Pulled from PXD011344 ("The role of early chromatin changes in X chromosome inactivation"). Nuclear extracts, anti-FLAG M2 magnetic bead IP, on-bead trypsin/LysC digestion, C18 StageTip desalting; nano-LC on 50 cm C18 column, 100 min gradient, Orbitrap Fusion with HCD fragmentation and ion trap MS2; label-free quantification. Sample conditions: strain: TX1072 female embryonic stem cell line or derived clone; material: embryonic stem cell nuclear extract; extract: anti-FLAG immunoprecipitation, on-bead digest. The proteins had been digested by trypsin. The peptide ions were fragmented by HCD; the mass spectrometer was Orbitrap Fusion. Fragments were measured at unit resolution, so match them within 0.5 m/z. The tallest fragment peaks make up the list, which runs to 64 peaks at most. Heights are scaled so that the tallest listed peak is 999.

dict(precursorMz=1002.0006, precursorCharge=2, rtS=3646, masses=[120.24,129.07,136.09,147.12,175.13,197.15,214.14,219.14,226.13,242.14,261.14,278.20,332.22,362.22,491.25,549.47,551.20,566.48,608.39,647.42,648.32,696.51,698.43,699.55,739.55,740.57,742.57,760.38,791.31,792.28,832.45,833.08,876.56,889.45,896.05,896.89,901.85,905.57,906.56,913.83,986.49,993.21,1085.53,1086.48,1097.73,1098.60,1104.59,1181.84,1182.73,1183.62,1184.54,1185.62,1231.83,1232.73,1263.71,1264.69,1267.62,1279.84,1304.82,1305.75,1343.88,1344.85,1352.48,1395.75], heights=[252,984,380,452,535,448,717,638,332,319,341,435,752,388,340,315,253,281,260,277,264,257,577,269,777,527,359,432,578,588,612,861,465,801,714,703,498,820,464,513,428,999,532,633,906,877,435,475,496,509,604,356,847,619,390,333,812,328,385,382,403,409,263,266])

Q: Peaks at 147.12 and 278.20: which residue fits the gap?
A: The gap comes to 131.08. The residue that fits is methionine (M), residue mass 131.04.

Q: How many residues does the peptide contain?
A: It contains 16 residues.

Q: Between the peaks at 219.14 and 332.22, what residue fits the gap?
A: Measured gap 113.08 versus residue mass 113.08: a match to leucine or isoleucine (L/I).

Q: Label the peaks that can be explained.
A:
imm. F: 120.24
y1-H2O+: 129.07
imm. Y: 136.09
y1+: 147.12
b2+: 219.14
y2+: 278.20
b3+: 332.22
b5+: 608.39
y11++: 698.43
prec-H2O++: 993.21
y9+: 1104.59
y10+: 1267.62
y11+: 1395.75

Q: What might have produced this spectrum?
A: AFLFEKYQQAQEEIMK - secure, 98%

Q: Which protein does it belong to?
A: Ankycorbin (Rai14, Q9EP71), residues 595 to 610.

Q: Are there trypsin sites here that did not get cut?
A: The number of missed sites is 1: after K6.